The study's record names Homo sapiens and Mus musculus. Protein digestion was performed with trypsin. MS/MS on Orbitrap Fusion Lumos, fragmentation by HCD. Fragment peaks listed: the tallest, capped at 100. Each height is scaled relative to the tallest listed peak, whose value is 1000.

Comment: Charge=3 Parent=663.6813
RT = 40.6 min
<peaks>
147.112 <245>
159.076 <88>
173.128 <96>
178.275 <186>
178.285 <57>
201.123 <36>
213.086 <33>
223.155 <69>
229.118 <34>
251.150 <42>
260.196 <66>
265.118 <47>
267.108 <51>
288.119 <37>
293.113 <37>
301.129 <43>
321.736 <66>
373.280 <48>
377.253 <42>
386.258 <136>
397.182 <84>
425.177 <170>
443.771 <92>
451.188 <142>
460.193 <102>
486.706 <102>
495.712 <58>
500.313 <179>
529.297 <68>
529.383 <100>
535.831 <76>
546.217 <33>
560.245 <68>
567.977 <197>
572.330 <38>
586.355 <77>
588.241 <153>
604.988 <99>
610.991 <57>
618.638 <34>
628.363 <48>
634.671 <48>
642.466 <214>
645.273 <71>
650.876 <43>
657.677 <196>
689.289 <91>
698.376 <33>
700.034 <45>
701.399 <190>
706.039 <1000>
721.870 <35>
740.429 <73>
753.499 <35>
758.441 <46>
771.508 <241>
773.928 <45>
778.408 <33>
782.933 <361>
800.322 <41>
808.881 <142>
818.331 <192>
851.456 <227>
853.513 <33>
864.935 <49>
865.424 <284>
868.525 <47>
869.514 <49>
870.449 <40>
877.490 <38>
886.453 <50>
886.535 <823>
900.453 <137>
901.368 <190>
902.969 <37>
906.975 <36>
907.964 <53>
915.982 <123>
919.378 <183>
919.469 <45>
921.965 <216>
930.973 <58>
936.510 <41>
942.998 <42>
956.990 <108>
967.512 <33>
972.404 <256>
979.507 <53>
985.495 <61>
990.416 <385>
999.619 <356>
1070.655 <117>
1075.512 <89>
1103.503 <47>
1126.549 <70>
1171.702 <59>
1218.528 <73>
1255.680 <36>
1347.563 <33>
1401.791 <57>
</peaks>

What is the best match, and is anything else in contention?
SAEHYTETALDEIRLLK
Reliability: 99%

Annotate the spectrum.
m/z 886.535: y7
m/z 990.416: b9
m/z 782.933: y13(2+)
m/z 999.619: y8
m/z 865.424: b15(2+)
m/z 972.404: b9-H2O
m/z 147.112: y1
m/z 771.508: y6
m/z 851.456: y14(2+)
m/z 921.965: b16(2+)
m/z 642.466: y5
m/z 567.977: y14(3+)
m/z 657.677: p-H2O(3+)
m/z 818.331: b7
m/z 901.368: b8-H2O
m/z 701.399: y12(2+)
m/z 919.378: b8
m/z 500.313: y8(2+)
m/z 425.177: b4
m/z 588.241: b5
m/z 451.188: b8-H2O(2+)
m/z 808.881: b14(2+)
m/z 386.258: y6(2+)
m/z 915.982: y15(2+)
m/z 1070.655: y9
m/z 460.193: b8(2+)
m/z 486.706: b9-H2O(2+)
m/z 529.383: y4
m/z 443.771: y7(2+)
m/z 689.289: b6
m/z 159.076: b2
m/z 397.182: a4
m/z 586.355: y10(2+)
m/z 535.831: y9(2+)
m/z 1218.528: b11
m/z 560.245: a5
m/z 260.196: y2
m/z 321.736: y5(2+)
m/z 1171.702: y10
m/z 495.712: b9(2+)
m/z 610.991: y15(3+)
m/z 1401.791: y12
m/z 267.108: int. EH
m/z 869.514: y7-NH3
m/z 634.671: y16(3+)
m/z 373.280: y3
m/z 265.118: int. YT
m/z 1103.503: b10
m/z 868.525: y7-H2O
m/z 773.928: y13-H2O(2+)
m/z 650.876: y11(2+)
m/z 301.129: int. HY
m/z 377.253: y6-H2O(2+)
m/z 800.322: b7-H2O
m/z 288.119: b3
m/z 906.975: y15-H2O(2+)
m/z 201.123: int. LD-CO
m/z 753.499: y6-H2O
m/z 229.118: int. LD
m/z 1347.563: b12